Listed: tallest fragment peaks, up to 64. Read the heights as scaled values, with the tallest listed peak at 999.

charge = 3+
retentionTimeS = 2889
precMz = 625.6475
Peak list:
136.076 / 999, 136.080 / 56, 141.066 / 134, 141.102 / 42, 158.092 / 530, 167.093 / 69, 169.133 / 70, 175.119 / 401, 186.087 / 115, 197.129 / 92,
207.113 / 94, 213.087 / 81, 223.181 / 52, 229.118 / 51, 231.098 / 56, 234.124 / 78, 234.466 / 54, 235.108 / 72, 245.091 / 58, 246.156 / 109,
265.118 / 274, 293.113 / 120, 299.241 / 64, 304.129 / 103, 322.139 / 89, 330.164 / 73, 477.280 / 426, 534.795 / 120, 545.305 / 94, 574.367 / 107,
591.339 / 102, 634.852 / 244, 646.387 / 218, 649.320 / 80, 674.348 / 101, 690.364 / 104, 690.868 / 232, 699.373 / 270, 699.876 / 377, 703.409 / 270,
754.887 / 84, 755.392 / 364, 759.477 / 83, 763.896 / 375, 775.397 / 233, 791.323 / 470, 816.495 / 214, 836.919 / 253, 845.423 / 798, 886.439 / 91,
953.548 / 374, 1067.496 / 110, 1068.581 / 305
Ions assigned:
y1: 175.12
y4: 574.37
y5: 703.41
y6: 816.50
y7: 953.55
y7^2+: 477.28
y8: 1068.58
y8^2+: 534.80
y9^2+: 591.34
y10^2+: 634.85
y11^2+: 699.37
y12^2+: 763.90
y13^2+: 845.42
b2: 186.09
y11-18^2+: 690.36
y12-18^2+: 754.89
y13-17^2+: 836.92
a2: 158.09
internal AY-28: 207.11
internal ET-18: 213.09
internal LD: 229.12
internal ET: 231.10
internal AY: 235.11
internal YE-28: 265.12
internal YE: 293.11
internal ESL: 330.16
imm. Y: 136.08
y11^2+ isotope: 699.88
ID: NAYEESLDHLETLK[Carbamidomethyl]R
Certainty: 0.65
Alternative assignments: -
Measured neutral mass: 1873.921 Da

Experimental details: The material is from Mus musculus. Conditions of this sample: material: soleus muscle fiber sarcoplasm, laser-microdissected; extract: tryptic digest. The protease here was trypsin. The mass spectrometer used for acquisition was Q Exactive.